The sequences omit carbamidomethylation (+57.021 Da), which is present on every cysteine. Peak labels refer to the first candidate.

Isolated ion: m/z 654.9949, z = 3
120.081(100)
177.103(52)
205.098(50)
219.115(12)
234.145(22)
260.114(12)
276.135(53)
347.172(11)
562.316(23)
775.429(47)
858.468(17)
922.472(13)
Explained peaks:
234.15 y2
562.32 y6
775.43 y9
922.47 y10
205.10 b2
276.14 b3
347.17 b4
858.47 y10-CH4SO
177.10 a2
219.12 FA internal
120.08 Imm-F
Leading candidate: GFAAFATDFLM(+15.99)GGVSAAVSK
How sure: 90%
Other possibilities: none found
PTMs: oxidation on M11
Formula: C89H135N21O27S
Monoisotopic mass: 1961.9557 Da
Explained intensity: 97%
Bond coverage: 7 of 19
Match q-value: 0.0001

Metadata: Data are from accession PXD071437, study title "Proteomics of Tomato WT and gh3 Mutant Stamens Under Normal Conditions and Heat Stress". The analysed material came from Solanum lycopersicum. Proteomes of tomato Micro-Tom wild type and gh3 mutant stamens are compared. Stamens from 10 mm buds were sampled under normal conditions and after 5 days of heat stress. The design tests genotype and heat effects. Recorded for this sample: strain: Micro-Tom; material: stamens from 10 mm floral buds. The sample was digested using trypsin. For these measurements the instrument was Q Exactive.